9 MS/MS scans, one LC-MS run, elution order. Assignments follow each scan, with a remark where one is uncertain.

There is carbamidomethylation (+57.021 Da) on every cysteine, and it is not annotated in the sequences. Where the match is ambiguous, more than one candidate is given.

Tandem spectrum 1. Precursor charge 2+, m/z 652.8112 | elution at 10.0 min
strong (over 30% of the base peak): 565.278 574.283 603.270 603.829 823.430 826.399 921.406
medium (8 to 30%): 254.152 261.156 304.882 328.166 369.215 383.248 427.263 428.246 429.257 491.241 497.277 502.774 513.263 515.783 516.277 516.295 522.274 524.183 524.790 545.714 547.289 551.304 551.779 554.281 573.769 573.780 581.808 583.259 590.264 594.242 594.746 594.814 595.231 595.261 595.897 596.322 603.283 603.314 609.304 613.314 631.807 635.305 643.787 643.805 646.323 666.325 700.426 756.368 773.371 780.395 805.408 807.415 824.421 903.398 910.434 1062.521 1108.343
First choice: SAPKPQTS(+79.97)PSPK
Probability correct: 0.65
Could also be: SAPKPQT(+79.97)SPSPK (0.10); SAPKPQTSPS(+79.97)PK (0.05)
Positional isomers that this scan does not fully resolve.
Measured neutral mass: 1303.608 Da
Fragment matches for the first candidate: 428.25 = y4, 497.28 = y5-H3PO4, 524.79 = y10-H3PO4++, 565.28 = y10-NH3++, 573.78 = y10++, 603.83 = prec-H3PO4++, 609.30 = y11++, 643.81 = prec-H2O++, 823.43 = y8-H3PO4, 903.40 = y8-H2O, 921.41 = y8

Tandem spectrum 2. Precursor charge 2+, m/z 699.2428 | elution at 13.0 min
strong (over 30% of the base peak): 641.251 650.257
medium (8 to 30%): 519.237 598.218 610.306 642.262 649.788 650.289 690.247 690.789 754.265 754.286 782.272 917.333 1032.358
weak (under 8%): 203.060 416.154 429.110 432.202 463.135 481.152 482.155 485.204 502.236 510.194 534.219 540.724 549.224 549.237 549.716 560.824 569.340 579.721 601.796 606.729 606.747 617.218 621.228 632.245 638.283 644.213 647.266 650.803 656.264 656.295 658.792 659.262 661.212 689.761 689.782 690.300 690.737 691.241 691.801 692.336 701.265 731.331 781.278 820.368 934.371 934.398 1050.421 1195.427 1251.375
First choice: SDYDYHSS(+79.97)SEK
Probability correct: 0.50
Could also be: SDYDYHSSS(+79.97)EK (0.25); SDYDYHS(+79.97)SSEK (0.20)
Positional isomers that this scan does not fully resolve.
Protein match: Tight junction protein 2 (TJP2, Q9UDY2)
Measured neutral mass: 1396.471 Da
Fragment matches for the first candidate: 416.15 = internal DYH, 432.20 = y4-H3PO4, 481.15 = b4, 519.24 = y5-H3PO4, 549.22 = y9-H3PO4++, 598.22 = y9++, 606.75 = y10-H3PO4++, 617.22 = y5, 644.21 = b5, 650.26 = prec-H3PO4++, 656.30 = y6-H3PO4, 690.25 = prec-H2O++, 690.74 = prec-NH3++, 691.24 = prec-NH3++ isotope, 754.29 = y6, 781.28 = b6, 917.33 = y7, 934.40 = y8-H3PO4, 1032.36 = y8, 1195.43 = y9, 1251.38 = b10

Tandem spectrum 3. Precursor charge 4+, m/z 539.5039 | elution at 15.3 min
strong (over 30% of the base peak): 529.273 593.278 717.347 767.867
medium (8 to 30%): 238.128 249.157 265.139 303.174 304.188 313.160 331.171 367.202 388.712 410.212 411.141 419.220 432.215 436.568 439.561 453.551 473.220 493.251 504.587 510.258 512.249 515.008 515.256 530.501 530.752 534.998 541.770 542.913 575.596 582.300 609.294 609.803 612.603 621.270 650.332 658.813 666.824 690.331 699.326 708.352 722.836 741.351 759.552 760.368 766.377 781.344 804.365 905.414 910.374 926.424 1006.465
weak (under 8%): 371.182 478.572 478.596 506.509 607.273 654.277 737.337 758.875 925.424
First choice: SRS(+79.97)PITTNHRPSPDPEQR
Probability correct: 0.80
Could also be: S(+79.97)RSPITTNHRPSPDPEQR (0.15)
Positional isomers that this scan does not fully resolve.
Protein match: Transcription factor ETV6 (ETV6, P41212)
Measured neutral mass: 2153.986 Da
Fragment matches for the first candidate: 265.14 = y4++, 303.17 = y2, 313.16 = b3-H3PO4, 371.18 = y6++, 410.21 = b4-H3PO4, 411.14 = b3, 432.22 = y3, 478.57 = y12+++, 512.25 = y13+++, 515.01 = prec-H3PO4++++, 515.26 = prec-H3PO4++++ isotope, 529.27 = y4, 535.00 = prec-H2O++++, 542.91 = b14+++, 582.30 = y15+++, 593.28 = a5, 607.27 = b10-NH3++, 609.80 = y10++, 621.27 = b5, 666.82 = y11++, 699.33 = b12-NH3++, 708.35 = y12-H2O++, 717.35 = y12++, 741.35 = y6, 758.88 = y13-H2O++, 767.87 = y13++, 925.42 = y8

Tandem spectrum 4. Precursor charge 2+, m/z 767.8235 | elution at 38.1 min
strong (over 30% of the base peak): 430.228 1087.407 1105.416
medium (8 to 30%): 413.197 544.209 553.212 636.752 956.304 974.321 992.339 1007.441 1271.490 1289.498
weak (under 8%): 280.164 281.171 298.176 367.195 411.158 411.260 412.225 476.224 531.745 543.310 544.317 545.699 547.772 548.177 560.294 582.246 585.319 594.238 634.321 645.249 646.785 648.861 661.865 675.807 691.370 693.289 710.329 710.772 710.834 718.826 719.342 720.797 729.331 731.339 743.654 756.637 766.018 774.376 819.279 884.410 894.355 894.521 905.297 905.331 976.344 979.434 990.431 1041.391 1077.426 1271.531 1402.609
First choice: RSS(+79.97)YEDSSLPSIN
Probability correct: 0.45
Could also be: RS(+79.97)SYEDSSLPSIN (0.35); RSSYEDS(+79.97)SLPSIN (0.15)
Positional isomers that this scan does not fully resolve.
Protein match: Hepatocyte nuclear factor 4-alpha (HNF4A, P41235)
Measured neutral mass: 1533.632 Da
Fragment matches for the first candidate: 280.16 = internal SLP-H2O, 298.18 = internal SLP, 411.26 = internal LPSI, 413.20 = y4-NH3, 430.23 = y4, 476.22 = b4-H3PO4, 543.31 = y5, 544.21 = b9-H2O++, 553.21 = b9++, 645.25 = b11++, 693.29 = b12-NH3++, 718.83 = prec-H3PO4++, 894.36 = b8-H3PO4, 905.30 = b7, 974.32 = b8-H2O, 992.34 = b8, 1007.44 = b9-H3PO4, 1077.43 = a9, 1087.41 = b9-H2O, 1105.42 = b9, 1271.49 = b11-H2O, 1289.50 = b11

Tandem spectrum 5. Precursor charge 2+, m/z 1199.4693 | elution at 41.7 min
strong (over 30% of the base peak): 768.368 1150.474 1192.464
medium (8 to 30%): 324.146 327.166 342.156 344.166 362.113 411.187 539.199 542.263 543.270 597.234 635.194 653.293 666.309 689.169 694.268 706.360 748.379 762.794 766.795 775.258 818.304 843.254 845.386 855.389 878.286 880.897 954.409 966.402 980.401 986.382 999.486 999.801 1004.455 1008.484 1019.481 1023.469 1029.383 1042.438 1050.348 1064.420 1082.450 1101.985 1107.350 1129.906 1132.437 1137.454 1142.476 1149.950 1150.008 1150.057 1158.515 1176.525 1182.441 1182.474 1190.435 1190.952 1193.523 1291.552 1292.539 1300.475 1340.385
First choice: EKTYS(+79.97)ECEDGTYSPEISWH
Probability correct: 0.50
Could also be: EKT(+79.97)YSECEDGTYSPEISWH (0.35)
Positional isomers that this scan does not fully resolve.
Protein match: Phosphatidylserine synthase 1 (PTDSS1, P48651)
Measured neutral mass: 2396.924 Da
Fragment matches for the first candidate: 324.15 = y2-H2O, 342.16 = y2, 542.26 = y4, 653.29 = y5-H2O, 766.80 = b13-H3PO4++, 768.37 = y6, 818.30 = b6, 855.39 = y7, 1107.35 = b8, 1150.47 = prec-H3PO4++, 1158.52 = y10-H2O, 1176.53 = y10, 1190.44 = prec-H2O++, 1190.95 = prec-NH3++, 1291.55 = y11

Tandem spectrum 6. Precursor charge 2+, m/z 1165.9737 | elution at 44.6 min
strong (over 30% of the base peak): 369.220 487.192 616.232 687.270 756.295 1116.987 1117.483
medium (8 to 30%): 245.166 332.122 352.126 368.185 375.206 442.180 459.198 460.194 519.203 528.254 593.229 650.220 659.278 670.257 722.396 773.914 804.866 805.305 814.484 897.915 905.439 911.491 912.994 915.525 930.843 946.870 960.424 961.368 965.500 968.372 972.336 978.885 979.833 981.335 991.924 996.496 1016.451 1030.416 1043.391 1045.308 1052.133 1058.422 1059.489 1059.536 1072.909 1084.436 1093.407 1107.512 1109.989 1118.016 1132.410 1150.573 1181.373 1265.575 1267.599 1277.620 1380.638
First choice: YGEHEAS(+79.97)PDN(+0.98)GQNEFSDIIK
Probability correct: 0.90
Error: -2.0 ppm
Matched intensity: 48%
Protein match: Utrophin (UTRN, P46939)
Measured neutral mass: 2329.933 Da
Fragment matches: 332.12 = b3-H2O, 459.20 = a4, 487.19 = b4, 616.23 = b5, 659.28 = a6, 687.27 = b6, 722.40 = y6, 756.30 = b7-H3PO4, 930.84 = b17-H3PO4++, 965.50 = y8, 968.37 = b9-H3PO4, 979.83 = b17++, 1084.44 = y19++, 1116.99 = prec-H3PO4++, 1117.48 = prec-H3PO4++ isotope, 1150.57 = y10, 1181.37 = b10, 1380.64 = y12

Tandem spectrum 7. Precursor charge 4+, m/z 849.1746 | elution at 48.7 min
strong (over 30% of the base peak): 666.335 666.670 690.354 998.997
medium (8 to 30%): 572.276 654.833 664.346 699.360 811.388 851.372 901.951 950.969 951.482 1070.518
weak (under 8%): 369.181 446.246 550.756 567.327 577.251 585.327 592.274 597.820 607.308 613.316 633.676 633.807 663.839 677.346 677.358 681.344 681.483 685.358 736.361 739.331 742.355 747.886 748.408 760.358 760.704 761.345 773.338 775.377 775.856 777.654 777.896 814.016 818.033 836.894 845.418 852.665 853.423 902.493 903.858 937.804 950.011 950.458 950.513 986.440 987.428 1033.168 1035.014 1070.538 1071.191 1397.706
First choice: ALLTWRPNSGETAPPPPSPVSEKPLDTIS(+79.97)QK
Probability correct: 0.30
Could also be: ALLTWRPNSGETAPPPPSPVSEKPLDT(+79.97)ISQK (0.15); ALLTWRPNSGETAPPPPS(+79.97)PVSEKPLDTISQK (0.10)
Positional isomers that this scan does not fully resolve.
Measured neutral mass: 3392.669 Da
Fragment matches for the first candidate: 567.33 = b5-H2O, 613.32 = b11++, 654.83 = b12-H2O++, 663.84 = b12++, 666.34 = y18+++, 690.35 = b13-H2O++, 699.36 = b13++, 747.89 = b14++, 853.42 = y15++, 901.95 = y16++, 950.01 = y18-H3PO4++, 950.51 = y18-H3PO4++ isotope, 999.00 = y18++, 1070.54 = y29+++, 1397.71 = b13

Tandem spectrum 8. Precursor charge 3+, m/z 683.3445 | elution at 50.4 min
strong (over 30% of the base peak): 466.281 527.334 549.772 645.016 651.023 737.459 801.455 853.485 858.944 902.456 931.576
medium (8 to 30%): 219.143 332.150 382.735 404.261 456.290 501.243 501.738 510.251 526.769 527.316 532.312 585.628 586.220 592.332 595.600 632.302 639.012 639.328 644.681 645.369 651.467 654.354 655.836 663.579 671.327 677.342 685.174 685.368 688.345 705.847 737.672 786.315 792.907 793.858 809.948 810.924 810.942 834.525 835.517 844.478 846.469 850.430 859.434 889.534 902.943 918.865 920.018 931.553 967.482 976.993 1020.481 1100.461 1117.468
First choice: PFSPPIHS(+79.97)SSPPPIAPLAR
Probability correct: 0.70
Could also be: PFSPPIHSS(+79.97)SPPPIAPLAR (0.10); PFSPPIHSSS(+79.97)PPPIAPLAR (0.05)
Positional isomers that this scan does not fully resolve.
Protein match: SH3-containing GRB2-like protein 3-interacting protein 1 (SGIP1, Q9BQI5)
Measured neutral mass: 2047.012 Da
Fragment matches for the first candidate: 456.29 = y4, 466.28 = y9++, 510.25 = b10-H3PO4++, 527.33 = y5, 655.84 = b13-H3PO4++, 677.34 = prec-H2O+++, 737.46 = y7, 809.95 = y16-H3PO4++, 834.53 = y8, 850.43 = y16-NH3++, 853.49 = y17-H3PO4++, 858.94 = y16++, 902.46 = y17++, 931.58 = y9, 967.48 = y18-NH3++, 1117.47 = b10

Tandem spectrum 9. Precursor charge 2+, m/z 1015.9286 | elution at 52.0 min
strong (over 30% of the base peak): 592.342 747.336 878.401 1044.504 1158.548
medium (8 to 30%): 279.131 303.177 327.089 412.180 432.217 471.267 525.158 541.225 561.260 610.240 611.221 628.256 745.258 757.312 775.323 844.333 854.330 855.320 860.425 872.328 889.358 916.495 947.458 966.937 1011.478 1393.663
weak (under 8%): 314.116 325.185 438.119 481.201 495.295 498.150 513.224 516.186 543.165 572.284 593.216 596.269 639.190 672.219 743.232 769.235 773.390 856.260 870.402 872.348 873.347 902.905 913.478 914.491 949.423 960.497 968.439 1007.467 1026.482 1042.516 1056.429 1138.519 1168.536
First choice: IS(+79.97)DNESFNPSLWEEQR
Probability correct: 0.75
Could also be: ISDNES(+79.97)FNPSLWEEQR (0.20)
Positional isomers that this scan does not fully resolve.
Protein match: Erbin (ERBIN, Q96RT1)
Measured neutral mass: 2029.843 Da
Fragment matches for the first candidate: 303.18 = y2, 412.18 = b4-H3PO4, 432.22 = y3, 541.23 = b5-H3PO4, 561.26 = y4, 628.26 = b6-H3PO4, 639.19 = b5, 747.34 = y5, 775.32 = b7-H3PO4, 856.26 = b7-NH3, 860.43 = y6, 889.36 = b8-H3PO4, 947.46 = y7, 966.94 = prec-H3PO4++, 1026.48 = y8-H2O, 1044.50 = y8, 1158.55 = y9

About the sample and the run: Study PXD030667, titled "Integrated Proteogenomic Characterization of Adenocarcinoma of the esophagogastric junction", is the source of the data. In terms of species, the sample is from Homo sapiens. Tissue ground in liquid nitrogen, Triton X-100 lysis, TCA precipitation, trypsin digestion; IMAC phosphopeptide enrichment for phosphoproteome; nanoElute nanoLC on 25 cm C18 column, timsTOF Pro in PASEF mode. The protease used was trypsin.